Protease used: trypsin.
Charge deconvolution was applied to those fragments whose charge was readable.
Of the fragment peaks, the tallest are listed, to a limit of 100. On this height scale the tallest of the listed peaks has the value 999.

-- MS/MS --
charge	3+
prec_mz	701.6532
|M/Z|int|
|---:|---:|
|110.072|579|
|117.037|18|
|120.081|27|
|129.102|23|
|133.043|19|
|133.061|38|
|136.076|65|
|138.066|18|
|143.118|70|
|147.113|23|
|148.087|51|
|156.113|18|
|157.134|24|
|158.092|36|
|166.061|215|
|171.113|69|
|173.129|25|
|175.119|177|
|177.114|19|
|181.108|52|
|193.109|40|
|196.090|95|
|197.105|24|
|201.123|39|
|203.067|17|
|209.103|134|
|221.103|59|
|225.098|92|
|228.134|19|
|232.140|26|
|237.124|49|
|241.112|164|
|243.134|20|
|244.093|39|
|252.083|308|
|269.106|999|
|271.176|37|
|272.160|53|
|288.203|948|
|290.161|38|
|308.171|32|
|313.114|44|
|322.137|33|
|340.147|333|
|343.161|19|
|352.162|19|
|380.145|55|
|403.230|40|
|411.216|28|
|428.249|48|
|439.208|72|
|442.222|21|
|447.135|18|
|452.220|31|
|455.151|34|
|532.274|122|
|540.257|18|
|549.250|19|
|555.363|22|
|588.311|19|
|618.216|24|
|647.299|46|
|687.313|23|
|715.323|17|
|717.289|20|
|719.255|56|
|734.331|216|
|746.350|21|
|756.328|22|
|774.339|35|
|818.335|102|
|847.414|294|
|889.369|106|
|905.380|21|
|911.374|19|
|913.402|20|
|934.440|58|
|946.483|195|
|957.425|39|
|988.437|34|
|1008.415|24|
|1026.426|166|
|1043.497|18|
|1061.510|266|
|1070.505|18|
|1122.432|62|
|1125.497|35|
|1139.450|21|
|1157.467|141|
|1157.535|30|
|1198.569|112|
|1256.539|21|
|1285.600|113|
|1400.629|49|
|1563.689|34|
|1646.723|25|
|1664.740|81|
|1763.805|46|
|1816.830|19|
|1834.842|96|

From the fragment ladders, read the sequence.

Precursor (3+) at m/z 701.6532: neutral mass 2101.938 Da.

y series, read from the C-terminus, beginning at water plus a proton (19.018):
y1 175.119: +156.101 = R
y2 288.203: +113.084 = L/I
y3 403.230: +115.027 = D
y4 532.274: +129.044 = E
y5 647.299: +115.025 = D
y6 734.331: +87.032 = S
y7 847.414: +113.083 = L/I
y8 946.483: +99.069 = V
y9 1061.510: +115.027 = D
y10 1198.569: +137.059 = H
y11 1285.600: +87.031 = S
y12 1400.629: +115.029 = D
y13 1563.689: +163.060 = Y
y14 1664.740: +101.051 = T
y15 1763.805: +99.065 = V
y16 1834.842: +71.037 = A
Subtracting the last y ion from MH+: 268.10 = a gap, perhaps H + M

b ladder as read from the N-terminus, with a proton (1.007) as the base:
b2 269.106: +268.099 = a gap, perhaps H + M
b3 340.147: +71.041 = A
b4 439.208: +99.061 = V
b5 540.257: +101.049 = T
b(n) 905.380: +365.123 = a gap, not read here
b(n) 1157.467: +252.087 = a gap, perhaps D + H
b(n) 1256.539: +99.072 = V

Putting the steps together: [gap 268.099]AVTYDSHDVLSDEDLR. This is not a full sequence. Read L as L or I.

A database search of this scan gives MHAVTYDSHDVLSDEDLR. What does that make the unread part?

The gap of 268.099 is MH, calculated 268.099.
Total: 2101.937 Da calculated, 2101.938 Da from the precursor.

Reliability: confident
Identified fragments: b2 at 269.106 | y2 at 288.203 | Imm-H at 110.072 | b3 at 340.147 | y7 at 847.414 | y9 at 1061.510 | y6 at 734.331 | y8 at 946.483 | y1 at 175.119 | a2 at 241.112 | b10 at 1157.467 | internal HA at 209.103 | y4 at 532.274 | y11 at 1285.600 | y10 at 1198.569 | y16 at 1834.842 | internal SH at 225.098 | y14 at 1664.740 | b4 at 439.208 | internal AV-28 at 143.118 | internal AV at 171.113 | Imm-Y at 136.076 | internal TYD at 380.145 | internal AVT at 272.160 | internal HA-28 at 181.108 | y12 at 1400.629 | y15 at 1763.805 | y5 at 647.299 | y3 at 403.230 | internal VT at 201.123 | y2-17 at 271.176 | y1-17 at 158.092 | internal DSHD at 455.151 | y13 at 1563.689 | internal HAV at 308.171 | a4 at 411.216 | internal VT-28 at 173.129 | y14-18 at 1646.723 | internal SH-28 at 197.105 | b10-18 at 1139.450 | b11 at 1256.539 | b8 at 905.380 | b6^2+ at 352.162 | y16-18 at 1816.830 | b6-18^2+ at 343.161 | y9-18 at 1043.497 | b5 at 540.257 | internal SDED at 447.135 | internal DS at 203.067